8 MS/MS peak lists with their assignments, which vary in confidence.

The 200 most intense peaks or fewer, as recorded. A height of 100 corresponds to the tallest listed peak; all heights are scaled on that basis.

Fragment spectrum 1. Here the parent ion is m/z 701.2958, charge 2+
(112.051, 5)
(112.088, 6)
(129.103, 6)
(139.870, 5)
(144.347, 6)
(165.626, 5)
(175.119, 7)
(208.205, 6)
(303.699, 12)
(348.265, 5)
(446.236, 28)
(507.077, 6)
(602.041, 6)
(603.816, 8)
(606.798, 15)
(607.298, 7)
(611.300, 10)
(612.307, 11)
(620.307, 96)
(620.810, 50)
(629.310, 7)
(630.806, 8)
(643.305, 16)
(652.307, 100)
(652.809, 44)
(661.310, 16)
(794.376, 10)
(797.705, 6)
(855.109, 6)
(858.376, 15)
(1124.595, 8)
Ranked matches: unidentified
Precursor neutral mass: 1400.577 Da

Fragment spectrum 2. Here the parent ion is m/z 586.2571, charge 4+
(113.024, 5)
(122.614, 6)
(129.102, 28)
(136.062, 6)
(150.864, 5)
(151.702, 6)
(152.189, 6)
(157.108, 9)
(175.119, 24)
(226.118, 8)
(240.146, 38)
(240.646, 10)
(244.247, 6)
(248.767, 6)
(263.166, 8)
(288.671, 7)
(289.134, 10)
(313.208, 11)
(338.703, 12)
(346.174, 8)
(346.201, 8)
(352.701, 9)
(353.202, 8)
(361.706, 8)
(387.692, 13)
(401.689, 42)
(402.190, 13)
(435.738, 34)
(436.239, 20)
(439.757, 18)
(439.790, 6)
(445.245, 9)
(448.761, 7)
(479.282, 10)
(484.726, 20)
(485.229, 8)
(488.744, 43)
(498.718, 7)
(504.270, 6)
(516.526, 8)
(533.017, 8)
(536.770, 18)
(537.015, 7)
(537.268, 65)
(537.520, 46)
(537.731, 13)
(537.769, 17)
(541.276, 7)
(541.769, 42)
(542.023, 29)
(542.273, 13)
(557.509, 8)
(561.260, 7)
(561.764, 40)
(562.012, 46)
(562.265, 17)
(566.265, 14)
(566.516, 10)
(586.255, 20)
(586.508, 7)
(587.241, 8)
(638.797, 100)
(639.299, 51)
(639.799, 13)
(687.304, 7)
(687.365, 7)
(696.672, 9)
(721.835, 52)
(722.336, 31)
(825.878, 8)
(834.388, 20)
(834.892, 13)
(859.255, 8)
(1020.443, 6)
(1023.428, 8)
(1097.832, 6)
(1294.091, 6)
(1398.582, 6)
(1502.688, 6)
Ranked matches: none found
Precursor neutral mass: 2340.999 Da

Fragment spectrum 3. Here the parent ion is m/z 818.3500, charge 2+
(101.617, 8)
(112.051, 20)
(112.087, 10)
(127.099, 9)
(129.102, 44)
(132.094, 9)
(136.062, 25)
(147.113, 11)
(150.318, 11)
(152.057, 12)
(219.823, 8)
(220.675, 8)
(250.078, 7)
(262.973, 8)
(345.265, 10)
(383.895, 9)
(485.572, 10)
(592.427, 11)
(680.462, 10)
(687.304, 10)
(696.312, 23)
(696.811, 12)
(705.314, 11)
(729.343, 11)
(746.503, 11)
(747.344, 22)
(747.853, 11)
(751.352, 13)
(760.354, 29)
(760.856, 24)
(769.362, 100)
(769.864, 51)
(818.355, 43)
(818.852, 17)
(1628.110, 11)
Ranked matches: unknown
Precursor neutral mass: 1634.685 Da

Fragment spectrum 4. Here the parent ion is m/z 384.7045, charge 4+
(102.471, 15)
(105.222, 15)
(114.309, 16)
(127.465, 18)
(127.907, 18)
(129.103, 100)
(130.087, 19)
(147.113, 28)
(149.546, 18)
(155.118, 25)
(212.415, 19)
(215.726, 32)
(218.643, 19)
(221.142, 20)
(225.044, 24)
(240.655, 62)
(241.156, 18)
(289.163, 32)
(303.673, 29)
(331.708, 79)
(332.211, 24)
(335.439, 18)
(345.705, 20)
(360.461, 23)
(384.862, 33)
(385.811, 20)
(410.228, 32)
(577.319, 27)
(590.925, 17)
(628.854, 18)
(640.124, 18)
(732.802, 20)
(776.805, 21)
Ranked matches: not identified
Precursor neutral mass: 1534.789 Da

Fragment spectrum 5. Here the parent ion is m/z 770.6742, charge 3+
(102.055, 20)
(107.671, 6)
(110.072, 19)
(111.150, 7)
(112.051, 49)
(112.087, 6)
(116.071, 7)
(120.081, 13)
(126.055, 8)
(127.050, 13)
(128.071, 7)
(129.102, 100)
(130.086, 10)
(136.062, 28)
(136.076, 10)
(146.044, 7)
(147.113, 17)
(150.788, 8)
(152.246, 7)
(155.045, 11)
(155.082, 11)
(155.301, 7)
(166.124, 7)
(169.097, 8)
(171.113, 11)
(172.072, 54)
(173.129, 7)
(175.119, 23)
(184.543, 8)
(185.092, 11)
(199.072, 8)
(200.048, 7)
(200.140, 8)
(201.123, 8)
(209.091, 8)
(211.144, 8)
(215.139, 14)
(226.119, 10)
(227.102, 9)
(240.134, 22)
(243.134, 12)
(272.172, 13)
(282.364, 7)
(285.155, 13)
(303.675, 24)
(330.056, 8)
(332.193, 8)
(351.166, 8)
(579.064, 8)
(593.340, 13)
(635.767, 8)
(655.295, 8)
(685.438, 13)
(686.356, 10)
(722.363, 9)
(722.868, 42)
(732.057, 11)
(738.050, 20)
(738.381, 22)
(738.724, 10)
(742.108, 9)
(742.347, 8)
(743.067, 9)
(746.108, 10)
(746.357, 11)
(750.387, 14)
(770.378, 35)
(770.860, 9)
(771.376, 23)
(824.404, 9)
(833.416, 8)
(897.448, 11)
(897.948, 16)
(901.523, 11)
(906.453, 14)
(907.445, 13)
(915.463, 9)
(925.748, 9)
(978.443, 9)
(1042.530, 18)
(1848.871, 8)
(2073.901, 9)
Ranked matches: not identified
Precursor neutral mass: 2309.001 Da

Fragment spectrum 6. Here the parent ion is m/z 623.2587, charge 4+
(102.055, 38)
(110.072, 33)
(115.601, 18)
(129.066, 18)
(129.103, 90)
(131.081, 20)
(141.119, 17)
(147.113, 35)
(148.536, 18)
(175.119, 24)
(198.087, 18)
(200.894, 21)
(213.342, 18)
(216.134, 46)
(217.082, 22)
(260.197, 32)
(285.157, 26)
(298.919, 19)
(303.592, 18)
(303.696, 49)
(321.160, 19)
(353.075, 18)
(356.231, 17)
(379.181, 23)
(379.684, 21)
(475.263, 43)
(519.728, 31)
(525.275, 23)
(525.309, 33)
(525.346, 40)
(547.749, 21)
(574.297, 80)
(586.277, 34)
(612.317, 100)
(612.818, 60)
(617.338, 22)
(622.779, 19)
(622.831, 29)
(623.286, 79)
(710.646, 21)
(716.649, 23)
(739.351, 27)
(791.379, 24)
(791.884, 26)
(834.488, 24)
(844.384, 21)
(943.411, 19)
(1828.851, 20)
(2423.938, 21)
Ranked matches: no confident match
Precursor neutral mass: 2489.006 Da

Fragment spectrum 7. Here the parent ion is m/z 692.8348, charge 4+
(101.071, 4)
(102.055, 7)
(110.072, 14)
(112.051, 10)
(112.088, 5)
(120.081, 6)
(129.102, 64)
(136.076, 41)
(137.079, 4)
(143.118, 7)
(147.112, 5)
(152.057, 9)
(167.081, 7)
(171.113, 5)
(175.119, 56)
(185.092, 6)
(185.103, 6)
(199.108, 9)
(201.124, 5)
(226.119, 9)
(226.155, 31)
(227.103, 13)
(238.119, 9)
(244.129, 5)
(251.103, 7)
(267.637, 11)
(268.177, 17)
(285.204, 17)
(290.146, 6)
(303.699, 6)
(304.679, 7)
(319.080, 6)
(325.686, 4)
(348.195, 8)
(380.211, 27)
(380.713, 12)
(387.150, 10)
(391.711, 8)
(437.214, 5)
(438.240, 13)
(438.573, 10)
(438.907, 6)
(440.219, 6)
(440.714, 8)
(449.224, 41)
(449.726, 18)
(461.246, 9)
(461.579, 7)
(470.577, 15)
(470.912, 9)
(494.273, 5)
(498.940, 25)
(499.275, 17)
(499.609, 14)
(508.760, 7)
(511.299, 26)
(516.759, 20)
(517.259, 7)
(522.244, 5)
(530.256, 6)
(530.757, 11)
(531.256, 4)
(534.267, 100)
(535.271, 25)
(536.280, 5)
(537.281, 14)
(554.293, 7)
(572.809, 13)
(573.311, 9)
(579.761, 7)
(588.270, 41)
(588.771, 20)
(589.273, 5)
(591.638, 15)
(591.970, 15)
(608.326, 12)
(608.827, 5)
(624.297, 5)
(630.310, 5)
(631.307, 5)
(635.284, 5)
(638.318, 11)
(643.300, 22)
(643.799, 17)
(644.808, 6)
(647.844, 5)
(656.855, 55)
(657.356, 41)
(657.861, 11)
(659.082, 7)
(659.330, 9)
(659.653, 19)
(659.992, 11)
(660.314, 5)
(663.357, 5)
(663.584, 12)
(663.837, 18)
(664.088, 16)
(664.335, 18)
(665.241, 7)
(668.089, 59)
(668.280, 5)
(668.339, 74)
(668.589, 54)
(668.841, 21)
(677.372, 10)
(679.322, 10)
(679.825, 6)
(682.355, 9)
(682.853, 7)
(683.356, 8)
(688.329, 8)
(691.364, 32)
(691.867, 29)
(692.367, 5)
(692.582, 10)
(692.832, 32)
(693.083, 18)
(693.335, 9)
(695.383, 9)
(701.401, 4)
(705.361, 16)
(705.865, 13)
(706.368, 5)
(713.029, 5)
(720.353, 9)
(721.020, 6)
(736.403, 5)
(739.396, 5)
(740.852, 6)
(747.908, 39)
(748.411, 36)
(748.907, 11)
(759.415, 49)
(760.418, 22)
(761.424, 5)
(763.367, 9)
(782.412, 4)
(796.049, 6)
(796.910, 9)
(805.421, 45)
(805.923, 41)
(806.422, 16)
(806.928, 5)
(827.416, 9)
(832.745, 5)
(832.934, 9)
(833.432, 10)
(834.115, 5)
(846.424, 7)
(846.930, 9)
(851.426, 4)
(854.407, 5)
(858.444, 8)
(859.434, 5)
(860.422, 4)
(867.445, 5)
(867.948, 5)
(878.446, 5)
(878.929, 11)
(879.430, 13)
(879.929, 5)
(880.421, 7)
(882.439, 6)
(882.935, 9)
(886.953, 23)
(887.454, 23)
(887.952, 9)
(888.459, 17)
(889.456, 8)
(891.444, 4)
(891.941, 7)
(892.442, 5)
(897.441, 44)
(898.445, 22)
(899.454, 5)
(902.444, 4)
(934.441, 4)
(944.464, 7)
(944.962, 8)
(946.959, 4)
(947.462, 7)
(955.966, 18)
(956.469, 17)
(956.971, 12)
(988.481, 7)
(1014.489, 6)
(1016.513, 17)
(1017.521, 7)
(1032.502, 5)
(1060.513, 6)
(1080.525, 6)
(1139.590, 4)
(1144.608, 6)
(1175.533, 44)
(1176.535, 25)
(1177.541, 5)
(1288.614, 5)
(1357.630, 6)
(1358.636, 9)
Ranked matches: unidentified
Precursor neutral mass: 2767.310 Da

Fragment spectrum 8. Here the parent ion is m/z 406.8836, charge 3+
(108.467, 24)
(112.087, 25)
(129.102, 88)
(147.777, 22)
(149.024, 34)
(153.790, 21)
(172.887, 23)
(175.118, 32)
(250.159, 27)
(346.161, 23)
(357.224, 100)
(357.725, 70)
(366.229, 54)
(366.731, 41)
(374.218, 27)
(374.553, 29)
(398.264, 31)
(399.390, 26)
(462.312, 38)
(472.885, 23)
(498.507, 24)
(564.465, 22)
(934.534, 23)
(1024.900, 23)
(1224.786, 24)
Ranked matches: unidentified
Precursor neutral mass: 1217.629 Da

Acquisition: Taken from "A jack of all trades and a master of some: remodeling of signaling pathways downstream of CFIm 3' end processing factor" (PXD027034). The origin of the sample is Homo sapiens. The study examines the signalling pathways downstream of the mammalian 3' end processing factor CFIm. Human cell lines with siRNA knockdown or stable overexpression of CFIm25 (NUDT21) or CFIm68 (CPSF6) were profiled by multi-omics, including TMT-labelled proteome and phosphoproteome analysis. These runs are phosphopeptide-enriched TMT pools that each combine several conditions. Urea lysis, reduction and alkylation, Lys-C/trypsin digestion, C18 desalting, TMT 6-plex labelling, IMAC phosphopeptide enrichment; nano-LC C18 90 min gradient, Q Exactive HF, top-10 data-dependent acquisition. Mass spectrometer used: Q Exactive HF.